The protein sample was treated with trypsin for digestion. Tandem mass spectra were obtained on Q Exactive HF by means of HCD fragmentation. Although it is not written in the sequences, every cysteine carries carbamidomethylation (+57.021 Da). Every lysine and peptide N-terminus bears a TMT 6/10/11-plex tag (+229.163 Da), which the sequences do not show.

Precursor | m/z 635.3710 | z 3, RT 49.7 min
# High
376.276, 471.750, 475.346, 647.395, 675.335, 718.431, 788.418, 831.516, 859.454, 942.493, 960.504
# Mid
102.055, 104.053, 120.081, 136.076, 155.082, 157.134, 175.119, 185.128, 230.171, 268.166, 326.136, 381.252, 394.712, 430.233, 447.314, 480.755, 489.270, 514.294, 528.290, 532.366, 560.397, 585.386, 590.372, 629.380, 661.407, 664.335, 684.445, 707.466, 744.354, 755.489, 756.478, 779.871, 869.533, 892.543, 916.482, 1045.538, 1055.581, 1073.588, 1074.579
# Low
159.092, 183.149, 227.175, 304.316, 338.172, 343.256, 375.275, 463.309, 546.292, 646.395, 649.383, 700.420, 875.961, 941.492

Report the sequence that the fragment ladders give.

The precursor sits at m/z 635.3710 with charge 3+, so the neutral mass is 1903.091 Da.

For the y series, read from the C-terminus and start from water plus a proton (19.018):
y1 376.276: +357.258 = K(+229.16)
y2 475.346: +99.070 = V
y3 590.372: +115.026 = D
y4 647.395: +57.023 = G
y5 718.431: +71.036 = A
y6 831.516: +113.085 = L/I
Delta (MH+ - last y): 1072.58 = an unread stretch

b series from the N-terminal end, starting value H+ (1.007):
b2 489.270: +488.263 = a gap that may be C(+57.02) + V, or M + Q, after taking off the terminal +229.16 (this step gives no order)
b3 546.292: +57.022 = G
b4 675.335: +129.043 = E
b5 788.418: +113.083 = L/I
b6 859.454: +71.036 = A
b7 960.504: +101.050 = T
b8 1073.588: +113.084 = L/I

From these steps alone: [488.263]GELATLLAGDVK. I and L are not distinguished.

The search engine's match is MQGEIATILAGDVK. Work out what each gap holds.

- (tmt)-MQ: calculated 488.262, observed 488.263
Calculated mass 1903.085 Da; observed 1903.091 Da.

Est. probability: 0.99
Fragment matches: 102.06 -> imm E | 104.05 -> imm M | 157.13 -> int IA-CO | 185.13 -> int IA | 227.18 -> int IL | 230.17 -> tag ion | 376.28 -> y1+ | 475.35 -> y2+ | 489.27 -> b2+ | 546.29 -> b3+ | 590.37 -> y3+ | 629.38 -> y4-H2O+ | 647.40 -> y4+ | 675.34 -> b4+ | 700.42 -> y5-H2O+ | 718.43 -> y5+ | 788.42 -> b5+ | 831.52 -> y6+ | 859.45 -> b6+ | 942.49 -> b7-H2O+ | 960.50 -> b7+ | 1055.58 -> b8-H2O+ | 1073.59 -> b8+